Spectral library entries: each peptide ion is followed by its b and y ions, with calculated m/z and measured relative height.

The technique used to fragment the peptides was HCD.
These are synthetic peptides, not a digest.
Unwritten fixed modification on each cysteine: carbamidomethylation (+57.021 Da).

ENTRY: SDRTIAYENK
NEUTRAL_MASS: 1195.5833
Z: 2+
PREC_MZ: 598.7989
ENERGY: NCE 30
147.113; 25 "y(1)"
261.156; 76 "y(2)"
390.198; 12 "y(3)"
497.769; 30 "y(8)++"
553.262; 12 "y(4)"
573.299; 13 "b(5)"
624.299; 12 "y(5)"
644.336; 42 "b(6)"
807.400; 47 "b(7)"
936.442; 100 "b(8)"
1050.485; 33 "b(9)"

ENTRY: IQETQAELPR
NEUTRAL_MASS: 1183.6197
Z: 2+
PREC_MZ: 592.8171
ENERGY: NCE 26
175.119; 2 "y(1)"
242.150; 52 "b(2)"
272.172; 20 "y(2)"
371.193; 13 "b(3)"
385.256; 11 "y(3)"
407.725; 1 "y(7)++"
472.240; 3 "b(4)"
514.298; 10 "y(4)"
536.275; 14 "y(9)++"
585.336; 20 "y(5)"
600.299; 2 "b(5)"
671.336; 2 "b(6)"
713.394; 16 "y(6)"
800.378; 2 "b(7)"
814.442; 33 "y(7)"
913.463; 2 "b(8)"
943.484; 100 "y(8)"
1071.543; 6 "y(9)"

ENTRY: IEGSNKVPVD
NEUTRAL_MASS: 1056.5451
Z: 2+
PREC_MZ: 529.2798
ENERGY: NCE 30
134.045; 42 "y(1)"
233.113; 8 "y(2)"
243.134; 100 "b(2)"
300.155; 10 "b(3)"
330.166; 90 "y(3)"
364.701; 3 "b(7)++"
413.227; 30 "b(8)++"
429.234; 13 "y(4)"
501.230; 2 "b(5)"
557.329; 9 "y(5)"
629.325; 14 "b(6)"
671.372; 13 "y(6)"
728.394; 60 "b(7)"
758.404; 4 "y(7)"
815.426; 59 "y(8)"
825.446; 5 "b(8)"
924.515; 6 "b(9)"
944.468; 22 "y(9)"

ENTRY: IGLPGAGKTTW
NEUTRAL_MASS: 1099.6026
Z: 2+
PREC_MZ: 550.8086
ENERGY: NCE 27
171.113; 6 "b(2)"
205.097; 3 "y(1)"
284.197; 9 "b(3)"
409.214; 100 "y(8)++"
465.756; 7 "y(9)++"
592.309; 3 "y(5)"
663.346; 3 "y(6)"
720.367; 8 "y(7)"
817.420; 58 "y(8)"
896.520; 2 "b(10)"
987.526; 3 "y(10)"

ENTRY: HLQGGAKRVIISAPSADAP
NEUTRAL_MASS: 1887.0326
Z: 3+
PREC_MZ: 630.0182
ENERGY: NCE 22
116.071; 41 "y(1)"
187.108; 8 "y(2)"
251.150; 2 "b(2)"
557.257; 1 "y(6)"
587.364; 3 "b(11)++"
630.880; 1 "b(12)++"
666.399; 10 "b(13)++"
758.441; 3 "b(15)++"
793.960; 5 "b(16)++"
851.473; 33 "b(17)++"
886.992; 100 "b(18)++"

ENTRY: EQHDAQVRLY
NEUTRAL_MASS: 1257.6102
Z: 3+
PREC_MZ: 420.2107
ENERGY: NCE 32
182.081; 26 "y(1)"
255.601; 1 "b(4)++"
295.165; 9 "y(2)"
395.167; 4 "b(3)"
451.266; 70 "y(3)"
482.733; 3 "b(8)++"
501.262; 3 "y(8)++"
510.194; 10 "b(4)"
550.335; 100 "y(4)"
581.231; 12 "b(5)"
678.393; 22 "y(5)"
709.290; 3 "b(6)"
749.430; 6 "y(6)"
864.457; 8 "y(7)"

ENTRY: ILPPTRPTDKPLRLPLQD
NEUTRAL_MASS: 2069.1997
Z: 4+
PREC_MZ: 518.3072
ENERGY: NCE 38
134.045; 39 "y(1)"
227.175; 41 "b(2)"
262.103; 18 "y(2)"
375.187; 1 "y(3)"
443.934; 1 "b(12)+++"
472.240; 6 "y(4)"
476.285; 6 "y(8)++"
495.968; 8 "b(13)+++"
540.332; 2 "y(9)++"
583.000; 4 "y(15)+++"
585.324; 2 "y(5)"
608.856; 2 "b(11)++"
615.351; 22 "y(16)+++"
741.425; 4 "y(6)"
743.449; 39 "b(13)++"
825.470; 8 "y(14)++"
854.509; 6 "y(7)"
873.997; 100 "y(15)++"
922.523; 2 "y(16)++"
951.562; 27 "y(8)"
1079.657; 16 "y(9)"
1392.785; 3 "y(12)"